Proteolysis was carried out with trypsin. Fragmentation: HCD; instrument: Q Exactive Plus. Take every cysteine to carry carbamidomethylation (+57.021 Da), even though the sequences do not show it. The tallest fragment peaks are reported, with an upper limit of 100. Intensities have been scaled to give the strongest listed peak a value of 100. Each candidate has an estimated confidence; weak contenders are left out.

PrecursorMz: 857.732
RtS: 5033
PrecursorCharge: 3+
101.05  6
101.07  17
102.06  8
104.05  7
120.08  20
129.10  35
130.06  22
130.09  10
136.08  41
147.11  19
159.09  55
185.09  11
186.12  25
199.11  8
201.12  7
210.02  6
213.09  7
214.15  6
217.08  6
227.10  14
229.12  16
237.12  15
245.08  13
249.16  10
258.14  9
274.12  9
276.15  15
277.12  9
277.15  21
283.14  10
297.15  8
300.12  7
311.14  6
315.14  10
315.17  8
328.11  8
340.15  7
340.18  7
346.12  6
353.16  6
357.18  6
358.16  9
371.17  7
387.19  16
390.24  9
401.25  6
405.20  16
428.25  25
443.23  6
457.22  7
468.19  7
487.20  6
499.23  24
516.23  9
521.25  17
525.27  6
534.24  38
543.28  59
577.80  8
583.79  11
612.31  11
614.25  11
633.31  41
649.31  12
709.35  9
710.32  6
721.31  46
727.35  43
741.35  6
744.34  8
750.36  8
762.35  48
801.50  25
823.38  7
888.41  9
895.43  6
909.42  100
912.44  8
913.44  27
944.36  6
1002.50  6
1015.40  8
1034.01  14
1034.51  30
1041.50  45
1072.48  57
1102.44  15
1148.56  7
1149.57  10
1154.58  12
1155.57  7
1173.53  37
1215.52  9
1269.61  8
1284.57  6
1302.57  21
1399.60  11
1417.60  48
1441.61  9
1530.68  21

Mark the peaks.
147.11 is y1 +K | 276.15 is y2 +E | 405.20 is y3 +E | 534.24 is y4 +E | 633.31 is y5 +V | 762.35 is y6 +E | 909.42 is y7 +F | 1072.48 is y8 +Y | 1173.53 is y9 +T | 1302.57 is y10 +E | 1417.60 is y11 +D | 1530.68 is y12 +I | 186.12 is b2 +GK | 315.17 is b3 +E | 428.25 is b4 +I | 543.28 is b5 +D | 913.44 is b8 +PSW | 457.22 is b8^2+ | 1041.50 is b9 +Q | 521.25 is b9^2+ | 1154.58 is b10 +I | 577.80 is b10^2+ | 1269.61 is b11 +D | 750.36 is b13^2+ +ET | 129.10 is y1-H2O | 130.09 is y1-NH3 | 258.14 is y2-H2O | 387.19 is y3-H2O | 516.23 is y4-H2O | 744.34 is y6-H2O | 1284.57 is y10-H2O | 1399.60 is y11-H2O | 297.15 is b3-H2O | 525.27 is b5-H2O | 709.35 is b7-H2O | 895.43 is b8-H2O | 741.35 is b13-H2O^2+ | 823.38 is b14-NH3^2+ | 185.09 is int. PS | 201.12 is int. ID-CO | 213.09 is int. DP | 217.08 is int. DE-CO | 229.12 is int. ID | 245.08 is int. DE | 274.12 is int. SW | 277.12 is int. FE | 283.14 is int. YF-CO | 300.12 is int. DPS | 311.14 is int. YF | 315.14 is int. WQ | 328.11 is int. DET-H2O | 340.15 is int. EID-H2O | 346.12 is int. DET | 353.16 is int. PSW-H2O | 357.18 is int. QID | 358.16 is int. EID | 371.17 is int. PSW | 487.20 is int. EVEE | 499.23 is int. PSWQ | 612.31 is int. PSWQI | 101.07 is Q immonium | 102.06 is E immonium | 120.08 is F immonium | 136.08 is Y immonium | 159.09 is W immonium

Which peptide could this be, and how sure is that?
#1 GKEIDPSWQIDETYFEVEEEK (confidence 0.99)

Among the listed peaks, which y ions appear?
y1, y2, y3, y4, y5, y6, y7, y8, y9, y10, y11 and y12.